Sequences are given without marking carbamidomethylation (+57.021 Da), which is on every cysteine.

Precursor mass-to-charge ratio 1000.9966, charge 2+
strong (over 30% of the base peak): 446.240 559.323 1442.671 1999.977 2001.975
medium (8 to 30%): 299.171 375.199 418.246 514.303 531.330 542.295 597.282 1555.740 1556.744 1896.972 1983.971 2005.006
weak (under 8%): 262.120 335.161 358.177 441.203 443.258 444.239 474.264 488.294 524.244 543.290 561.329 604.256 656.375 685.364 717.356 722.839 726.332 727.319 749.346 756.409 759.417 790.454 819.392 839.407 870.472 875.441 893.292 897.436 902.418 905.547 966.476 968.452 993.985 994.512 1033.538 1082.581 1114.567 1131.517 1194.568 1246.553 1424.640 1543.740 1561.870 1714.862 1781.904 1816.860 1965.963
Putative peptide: AINFLPVDYEIEYVCR
Est. probability: 99%
Chemical formula: C92H137N21O27S
Monoisotopic mass: 1999.9713 Da
Precursor mass error: +3.6 ppm
Intensity explained: 47%
Bond coverage: 11 of 15
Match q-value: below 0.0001
Source protein: Gamma-aminobutyric acid type B receptor subunit 1 (Gabbr1, Q9WV18)
Residues: 52-67
Protein's organism: Mus musculus
Measured neutral mass: 1999.979 Da
Labelled peaks:
446.240  b4
559.323  b5
1442.671  y11
531.330  a5
1556.744  y12 13C
299.171  b3
542.295  b5-NH3
1555.740  y12
418.246  a4
597.282  y4
726.332  y5
1424.640  y11-H2O
968.452  y7
1816.860  y14
839.407  y6
1033.538  b9
870.472  b8
1131.517  y8
656.375  b6
1246.553  y9

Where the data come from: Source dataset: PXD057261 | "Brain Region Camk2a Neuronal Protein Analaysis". Source organism: Mus musculus. Conditions of this sample: extract: BONCAT-labelled protein enrichment (DBCO beads). Cleavage enzyme: trypsin. What were the spectra measured on? timsTOF Pro.